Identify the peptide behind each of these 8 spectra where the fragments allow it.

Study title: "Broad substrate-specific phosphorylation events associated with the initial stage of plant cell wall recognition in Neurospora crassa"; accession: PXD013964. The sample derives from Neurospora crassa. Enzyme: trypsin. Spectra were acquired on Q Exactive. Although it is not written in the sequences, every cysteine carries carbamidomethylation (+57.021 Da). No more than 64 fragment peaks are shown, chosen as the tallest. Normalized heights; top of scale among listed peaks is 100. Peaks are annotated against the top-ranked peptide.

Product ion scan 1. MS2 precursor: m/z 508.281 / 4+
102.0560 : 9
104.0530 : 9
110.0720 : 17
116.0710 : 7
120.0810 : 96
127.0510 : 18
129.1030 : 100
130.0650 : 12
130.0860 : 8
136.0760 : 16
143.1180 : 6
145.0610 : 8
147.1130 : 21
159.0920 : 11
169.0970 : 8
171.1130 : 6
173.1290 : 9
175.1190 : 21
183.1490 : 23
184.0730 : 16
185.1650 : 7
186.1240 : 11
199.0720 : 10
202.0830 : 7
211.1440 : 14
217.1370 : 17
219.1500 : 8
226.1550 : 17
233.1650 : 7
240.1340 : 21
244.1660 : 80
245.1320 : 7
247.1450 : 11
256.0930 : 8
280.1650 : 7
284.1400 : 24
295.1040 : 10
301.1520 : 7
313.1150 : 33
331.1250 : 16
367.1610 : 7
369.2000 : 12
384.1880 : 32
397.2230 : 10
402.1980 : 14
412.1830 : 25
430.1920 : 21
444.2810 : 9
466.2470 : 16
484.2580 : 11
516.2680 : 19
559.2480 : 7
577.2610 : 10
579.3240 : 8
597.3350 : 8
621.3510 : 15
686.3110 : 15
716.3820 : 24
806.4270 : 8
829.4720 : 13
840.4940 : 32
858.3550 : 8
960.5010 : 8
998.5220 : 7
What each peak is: 102.0560 a1, 120.0810 imm. F, 129.1030 y1-H2O, 130.0860 y1-NH3, 147.1130 y1, 159.0920 imm. W, 199.0720 b2-H2O, 226.1550 y2-H2O, 244.1660 y2, 301.1520 internal SNV, 313.1150 b3-H2O, 331.1250 b3, 397.2230 internal PWI, 402.1980 a4, 412.1830 b4-H2O, 430.1920 b4, 444.2810 y4, 484.2580 internal PWIS, 559.2480 b5-H2O, 577.2610 b5, 597.3350 internal PWISL, 621.3510 y11^2, 840.4940 y7
Match: ESNVFVIGSEKPWISLPK (prob. 90%)
Modifications: none
Molecular formula: C95H148N22O27
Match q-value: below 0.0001
Order not shown by the fragments: E1-N3, V6-I7, G8-K11, P12-I14, S15-L16

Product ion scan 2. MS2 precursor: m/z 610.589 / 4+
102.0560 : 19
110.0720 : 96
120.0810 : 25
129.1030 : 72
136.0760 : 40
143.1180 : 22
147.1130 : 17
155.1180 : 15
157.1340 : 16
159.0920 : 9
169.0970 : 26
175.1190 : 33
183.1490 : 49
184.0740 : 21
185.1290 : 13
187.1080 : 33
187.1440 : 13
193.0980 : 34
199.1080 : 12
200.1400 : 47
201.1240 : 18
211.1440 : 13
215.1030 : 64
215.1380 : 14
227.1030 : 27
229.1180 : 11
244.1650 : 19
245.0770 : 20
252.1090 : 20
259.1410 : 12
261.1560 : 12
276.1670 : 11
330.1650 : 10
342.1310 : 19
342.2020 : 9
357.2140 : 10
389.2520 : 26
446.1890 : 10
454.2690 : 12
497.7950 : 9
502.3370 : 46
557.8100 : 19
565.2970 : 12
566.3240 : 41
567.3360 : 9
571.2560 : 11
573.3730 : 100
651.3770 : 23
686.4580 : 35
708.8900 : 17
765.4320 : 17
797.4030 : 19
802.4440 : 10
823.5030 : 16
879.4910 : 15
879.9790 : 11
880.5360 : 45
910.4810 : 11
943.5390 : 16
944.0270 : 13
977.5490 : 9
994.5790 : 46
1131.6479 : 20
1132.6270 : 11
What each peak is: 102.0560 imm. E, 110.0720 imm. H, 157.1340 internal IA-CO, 175.1190 y1, 183.1490 internal PI-CO, 185.1290 internal IA, 187.1080 a2, 187.1440 internal LT-CO, 199.1080 internal EP-CO, 201.1240 internal DI-CO, 211.1440 internal PI, 215.1030 b2, 215.1380 internal LT, 227.1030 internal EP, 229.1180 internal DI, 245.0770 internal DE, 252.1090 internal HN, 259.1410 y2-NH3, 276.1670 y2, 342.1310 internal DEP, 342.2020 internal DIL, 357.2140 internal IKD, 389.2520 y3, 446.1890 internal HNGH, 454.2690 internal PIKD, 497.7950 y9^2, 502.3370 y4, 557.8100 y10-NH3^2, 566.3240 y10^2, 573.3730 y5, 651.3770 y12^2, 686.4580 y6, 708.8900 y13^2, 765.4320 y14^2, 797.4030 b7, 879.4910 y16^2, 880.5360 y8, 910.4810 b8, 943.5390 y17^2, 977.5490 y9-NH3, 994.5790 y9, 1131.6479 y10
Match: VDEPIKDILDGIHNGHIALLTR (prob. 99%)
Modifications: none
Molecular formula: C108H179N31O33
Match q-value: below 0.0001
Order not shown by the fragments: V1-D2, E3-I5, G11-I12, G15-H16

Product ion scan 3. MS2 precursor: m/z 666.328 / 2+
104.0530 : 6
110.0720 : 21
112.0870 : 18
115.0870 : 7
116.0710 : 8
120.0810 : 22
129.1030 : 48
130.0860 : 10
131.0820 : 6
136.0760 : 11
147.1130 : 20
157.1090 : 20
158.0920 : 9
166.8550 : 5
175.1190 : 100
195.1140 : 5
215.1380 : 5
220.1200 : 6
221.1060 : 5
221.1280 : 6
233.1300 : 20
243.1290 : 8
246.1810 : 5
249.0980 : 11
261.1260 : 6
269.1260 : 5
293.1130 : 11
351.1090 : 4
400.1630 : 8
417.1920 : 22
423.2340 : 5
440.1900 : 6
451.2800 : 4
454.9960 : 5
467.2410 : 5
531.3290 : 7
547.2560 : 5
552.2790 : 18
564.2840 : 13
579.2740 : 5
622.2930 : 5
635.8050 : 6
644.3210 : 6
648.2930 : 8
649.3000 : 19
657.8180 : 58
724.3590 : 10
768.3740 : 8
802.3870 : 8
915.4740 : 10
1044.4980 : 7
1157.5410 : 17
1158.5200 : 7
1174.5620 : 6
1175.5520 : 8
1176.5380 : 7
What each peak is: 104.0530 imm. M, 110.0720 imm. H, 112.0870 imm. R-NH3, 136.0760 imm. Y, 157.1090 y1-H2O, 158.0920 y1-NH3, 175.1190 y1, 233.1300 internal PY-CO, 261.1260 internal PY, 293.1130 internal YE, 400.1630 b3-NH3, 417.1920 b3, 547.2560 y4-NH3, 564.2840 y4, 579.2740 b9^2, 648.2930 y5-NH3, 657.8180 precursor-NH3^2, 768.3740 b6, 802.3870 y6, 915.4740 y7, 1044.4980 y8, 1157.5410 b9, 1158.5200 y9-NH3, 1175.5520 y9
Match: RMELHTPYER (prob. 99%)
Modifications: none
Molecular formula: C57H90N18O17S
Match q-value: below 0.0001
Order not shown by the fragments: H5-T6, P7-E9

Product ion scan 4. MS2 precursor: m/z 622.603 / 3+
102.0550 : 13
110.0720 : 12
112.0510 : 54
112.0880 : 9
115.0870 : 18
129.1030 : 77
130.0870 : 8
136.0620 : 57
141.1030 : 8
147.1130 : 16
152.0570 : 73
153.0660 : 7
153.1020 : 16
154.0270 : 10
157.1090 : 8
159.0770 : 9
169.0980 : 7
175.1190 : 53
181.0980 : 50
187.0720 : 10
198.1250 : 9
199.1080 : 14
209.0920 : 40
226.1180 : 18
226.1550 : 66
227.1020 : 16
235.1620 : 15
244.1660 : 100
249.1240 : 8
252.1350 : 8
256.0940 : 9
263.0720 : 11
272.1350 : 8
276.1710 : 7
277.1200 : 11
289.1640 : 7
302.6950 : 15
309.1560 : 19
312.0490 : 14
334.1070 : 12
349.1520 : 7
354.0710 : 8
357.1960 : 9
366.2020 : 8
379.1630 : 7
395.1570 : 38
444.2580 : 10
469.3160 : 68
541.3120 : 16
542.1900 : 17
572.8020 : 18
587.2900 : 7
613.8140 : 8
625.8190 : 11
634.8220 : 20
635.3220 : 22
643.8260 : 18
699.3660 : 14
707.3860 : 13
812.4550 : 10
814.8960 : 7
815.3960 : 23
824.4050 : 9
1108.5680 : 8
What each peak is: 102.0550 a1, 129.1030 y1-H2O, 130.0870 y1-NH3, 147.1130 y1, 199.1080 a2, 209.0920 b2-H2O, 226.1550 y2-H2O, 227.1020 b2, 235.1620 y4^2, 244.1660 y2, 334.1070 internal ADM(ox), 395.1570 b4-H2O, 469.3160 y4, 542.1900 b5-H2O, 699.3660 y6, 812.4550 y7
Match: EPADM(ox)ST(ph)PELDDPKPK (prob. 70%) or EPADM(ox)S(ph)TPELDDPKPK (prob. 20%)

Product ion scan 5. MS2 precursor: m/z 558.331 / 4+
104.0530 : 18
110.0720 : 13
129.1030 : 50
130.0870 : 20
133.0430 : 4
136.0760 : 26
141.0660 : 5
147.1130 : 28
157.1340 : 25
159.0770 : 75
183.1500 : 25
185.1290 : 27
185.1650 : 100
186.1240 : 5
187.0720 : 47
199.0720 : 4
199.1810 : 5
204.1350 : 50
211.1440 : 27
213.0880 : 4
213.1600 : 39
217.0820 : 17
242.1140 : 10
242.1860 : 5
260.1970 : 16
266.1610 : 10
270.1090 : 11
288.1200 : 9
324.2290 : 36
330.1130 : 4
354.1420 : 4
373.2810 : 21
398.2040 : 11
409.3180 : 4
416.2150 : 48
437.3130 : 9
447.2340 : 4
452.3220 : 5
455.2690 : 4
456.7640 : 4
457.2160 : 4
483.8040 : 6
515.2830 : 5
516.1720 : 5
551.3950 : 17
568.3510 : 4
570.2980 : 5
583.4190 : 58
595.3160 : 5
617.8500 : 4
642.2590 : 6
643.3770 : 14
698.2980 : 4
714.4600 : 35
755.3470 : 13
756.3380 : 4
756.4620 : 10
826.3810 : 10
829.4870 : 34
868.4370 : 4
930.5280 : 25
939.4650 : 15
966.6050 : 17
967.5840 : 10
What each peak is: 110.0720 imm. H, 129.1030 y1-H2O, 130.0870 y1-NH3, 133.0430 imm. C(cam), 147.1130 y1, 185.1650 a2, 186.1240 y2-H2O, 204.1350 y2, 213.1600 b2, 270.1090 internal PDG, 324.2290 internal IPL, 354.1420 internal SEH, 398.2040 y4-H2O, 416.2150 y4, 437.3130 internal IPLI, 452.3220 internal KIPL, 483.8040 y9^2, 515.2830 y5, 551.3950 internal PLIKV, 643.3770 y6, 756.4620 y7, 966.6050 y9
Match: LVIALCSEHKIPLIKVPDGK (prob. 90%)
Modifications: only the fixed ones
Molecular formula: C102H176N26O27S
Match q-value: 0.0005
Order not shown by the fragments: L1-V2, I3-I11, P12-L13, P17-D18

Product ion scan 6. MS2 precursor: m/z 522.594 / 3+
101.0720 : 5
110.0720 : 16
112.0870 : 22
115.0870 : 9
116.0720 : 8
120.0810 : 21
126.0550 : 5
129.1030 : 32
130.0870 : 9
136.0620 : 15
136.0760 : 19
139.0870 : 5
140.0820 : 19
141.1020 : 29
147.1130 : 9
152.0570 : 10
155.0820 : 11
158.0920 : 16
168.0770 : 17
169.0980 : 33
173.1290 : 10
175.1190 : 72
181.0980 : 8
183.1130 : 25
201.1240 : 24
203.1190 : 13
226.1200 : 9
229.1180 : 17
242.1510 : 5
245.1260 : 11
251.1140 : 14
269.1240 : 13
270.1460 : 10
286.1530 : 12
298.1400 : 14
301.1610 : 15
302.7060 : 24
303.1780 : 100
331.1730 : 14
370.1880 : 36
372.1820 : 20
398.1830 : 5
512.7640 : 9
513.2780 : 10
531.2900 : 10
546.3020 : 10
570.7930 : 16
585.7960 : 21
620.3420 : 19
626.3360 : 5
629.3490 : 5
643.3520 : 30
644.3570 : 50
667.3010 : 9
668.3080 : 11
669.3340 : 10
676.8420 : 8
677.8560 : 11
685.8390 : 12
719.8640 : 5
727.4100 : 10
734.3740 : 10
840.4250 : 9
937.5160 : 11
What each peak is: 101.0720 imm. Q, 112.0870 imm. R-NH3, 158.0920 y1-NH3, 175.1190 y1, 201.1240 a2, 229.1180 b2, 286.1530 y2-NH3, 298.1400 b3-H2O, 303.1780 y2, 513.2780 y4-H2O, 531.2900 y4, 620.3420 y11-H3PO4^2, 669.3340 y11^2, 677.8560 y12-H3PO4^2, 727.4100 y6, 937.5160 b9-H3PO4
Match: LDSVTRS(ph)PVLDQR (prob. 60%) or LDS(ph)VTRSPVLDQR (prob. 35%) or LDSVT(ph)RSPVLDQR (prob. 5%)

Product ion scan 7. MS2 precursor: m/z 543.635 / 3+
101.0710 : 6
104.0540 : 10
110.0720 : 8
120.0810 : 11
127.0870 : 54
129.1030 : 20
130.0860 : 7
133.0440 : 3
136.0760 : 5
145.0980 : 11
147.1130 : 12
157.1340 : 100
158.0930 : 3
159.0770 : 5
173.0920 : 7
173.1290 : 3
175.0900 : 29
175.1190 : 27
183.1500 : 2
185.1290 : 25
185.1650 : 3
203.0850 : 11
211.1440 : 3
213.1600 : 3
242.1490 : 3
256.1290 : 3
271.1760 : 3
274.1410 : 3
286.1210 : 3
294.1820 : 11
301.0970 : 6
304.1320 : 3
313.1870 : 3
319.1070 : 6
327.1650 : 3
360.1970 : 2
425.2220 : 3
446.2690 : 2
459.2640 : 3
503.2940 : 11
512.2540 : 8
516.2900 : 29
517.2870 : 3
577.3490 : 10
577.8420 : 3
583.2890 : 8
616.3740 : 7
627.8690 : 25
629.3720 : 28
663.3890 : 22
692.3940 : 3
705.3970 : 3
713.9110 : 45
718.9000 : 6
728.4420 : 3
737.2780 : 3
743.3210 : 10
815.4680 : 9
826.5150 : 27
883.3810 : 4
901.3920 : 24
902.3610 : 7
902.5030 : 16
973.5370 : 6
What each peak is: 104.0540 imm. M, 158.0930 y1-NH3, 175.0900 a2, 175.1190 y1, 203.0850 b2, 256.1290 internal TAT-H2O, 271.1760 y2-NH3, 274.1410 internal TAT, 286.1210 b3-H2O, 304.1320 b3, 446.2690 y4, 503.2940 y5, 577.3490 y11^2, 616.3740 y6, 627.8690 y12^2, 663.3890 y13^2, 705.3970 y14-NH3^2, 713.9110 y14^2, 826.5150 y8
Match: AMTATNGRPILGGTLR (prob. 99%)
Modifications: none
Molecular formula: C68H121N23O21S
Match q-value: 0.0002
Order not shown by the fragments: A1-M2, N6-R8, P9-I10, G13-L15

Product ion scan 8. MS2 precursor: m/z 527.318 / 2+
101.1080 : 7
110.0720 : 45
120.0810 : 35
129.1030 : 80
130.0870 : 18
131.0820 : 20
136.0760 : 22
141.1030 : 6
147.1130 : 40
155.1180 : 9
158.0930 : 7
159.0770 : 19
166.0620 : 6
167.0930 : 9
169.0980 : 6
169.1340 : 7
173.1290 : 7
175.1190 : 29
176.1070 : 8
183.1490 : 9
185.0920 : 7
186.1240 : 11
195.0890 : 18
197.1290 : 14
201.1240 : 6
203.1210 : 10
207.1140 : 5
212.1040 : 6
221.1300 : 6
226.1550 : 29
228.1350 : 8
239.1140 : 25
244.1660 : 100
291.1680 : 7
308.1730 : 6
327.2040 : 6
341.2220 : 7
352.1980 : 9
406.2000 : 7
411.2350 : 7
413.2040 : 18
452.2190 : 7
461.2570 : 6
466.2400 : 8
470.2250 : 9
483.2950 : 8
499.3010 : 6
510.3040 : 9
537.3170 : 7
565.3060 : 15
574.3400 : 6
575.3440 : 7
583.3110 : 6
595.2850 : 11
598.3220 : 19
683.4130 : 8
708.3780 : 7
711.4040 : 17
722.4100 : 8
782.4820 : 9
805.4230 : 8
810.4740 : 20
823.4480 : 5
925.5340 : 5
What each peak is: 101.1080 a1, 129.1030 y1-H2O, 130.0870 y1-NH3, 147.1130 y1, 169.0980 b2-NH3, 186.1240 b2, 226.1550 y2-H2O, 244.1660 y2, 352.1980 b4-H2O, 413.2040 internal PSLD, 483.2950 b5, 598.3220 b6, 683.4130 a7, 711.4040 b7, 782.4820 a8, 810.4740 b8, 925.5340 y9
Match: KGPSLDIVPK (prob. 99%)
Modifications: none
Molecular formula: C48H84N12O14
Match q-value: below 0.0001
Order not shown by the fragments: P3-L5